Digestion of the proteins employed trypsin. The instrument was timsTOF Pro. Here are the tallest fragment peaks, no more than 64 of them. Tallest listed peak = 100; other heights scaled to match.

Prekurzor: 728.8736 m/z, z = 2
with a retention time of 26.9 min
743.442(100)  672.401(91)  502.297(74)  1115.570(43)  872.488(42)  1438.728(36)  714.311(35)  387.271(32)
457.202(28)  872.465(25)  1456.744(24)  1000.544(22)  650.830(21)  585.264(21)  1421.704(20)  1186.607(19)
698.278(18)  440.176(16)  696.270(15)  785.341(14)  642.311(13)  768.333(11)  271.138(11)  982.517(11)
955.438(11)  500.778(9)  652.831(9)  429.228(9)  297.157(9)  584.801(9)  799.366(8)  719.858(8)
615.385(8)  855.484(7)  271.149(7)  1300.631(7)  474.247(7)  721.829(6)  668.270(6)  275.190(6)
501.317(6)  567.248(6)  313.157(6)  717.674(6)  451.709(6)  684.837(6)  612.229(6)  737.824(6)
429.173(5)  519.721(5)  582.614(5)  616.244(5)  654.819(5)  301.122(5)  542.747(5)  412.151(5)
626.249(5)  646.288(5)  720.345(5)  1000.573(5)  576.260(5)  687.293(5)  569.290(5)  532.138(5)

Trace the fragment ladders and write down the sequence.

A neutral mass of 1455.733 Da follows from the precursor at m/z 728.8736 with charge 2+.

y series read C-terminus first; origin at water plus a proton (19.018):
y ion 387.271: +368.253 = a stretch of undetermined residues
y ion 502.297: +115.026 = maybe D
y ion 615.385: +113.088 = L/I
y ion 672.401: +57.016 = G
y ion 743.442: +71.041 = A
y ion 872.488: +129.046 = E
y ion 1000.544: +128.056 = Q
y ion 1115.570: +115.026 = D
y ion 1186.607: +71.037 = A
y ion 1300.631: +114.024 = N
Beyond the last y ion, up to the whole peptide (MH+): 156.11 = a gap (could be R, or G + V, in either order)

From the N-terminus, the b series, with one proton (1.007) as its origin:
b ion 271.138: +270.131 = a gap (could be N + R, in either order)
b ion 457.202: +186.064 = a gap (could be W, or A + D, or E + G, in either order)
b ion 585.264: +128.062 = Q
b ion 714.311: +129.047 = E
b ion 785.341: +71.030 = A
b ion 955.438: +170.097 = a gap (could be A + V, or G + L/I, in either order)

What the steps support is [156.11 Da]NADQEAGL[115.026 Da][368.253 Da]; they leave the rest open. L = Leu or Ile.

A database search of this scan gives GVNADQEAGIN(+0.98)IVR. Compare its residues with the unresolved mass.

GV weighs 156.090, for the gap of 156.11.
N(+0.98) weighs 115.027, for the gap of 115.026.
IVR weighs 368.254, for the gap of 368.253.
Whole peptide: calculated 1455.732 Da, measured 1455.733.

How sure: 0.99
Identified fragments: [(387.27, "y3"), (502.30, "y4"), (615.39, "y5"), (672.40, "y6"), (743.44, "y7"), (872.49, "y8"), (1000.54, "y9"), (500.78, "y9^2"), (1115.57, "y10"), (1186.61, "y11"), (1300.63, "y12"), (650.83, "y12^2"), (271.14, "b3"), (457.20, "b5"), (585.26, "b6"), (714.31, "b7"), (785.34, "b8"), (955.44, "b10"), (982.52, "y9-H2O"), (584.80, "y11-H2O^2"), (642.31, "y12-NH3^2"), (440.18, "b5-NH3"), (567.25, "b6-H2O"), (719.86, "p-H2O^2"), (1456.74, "p"), (429.17, "NADQ internal")]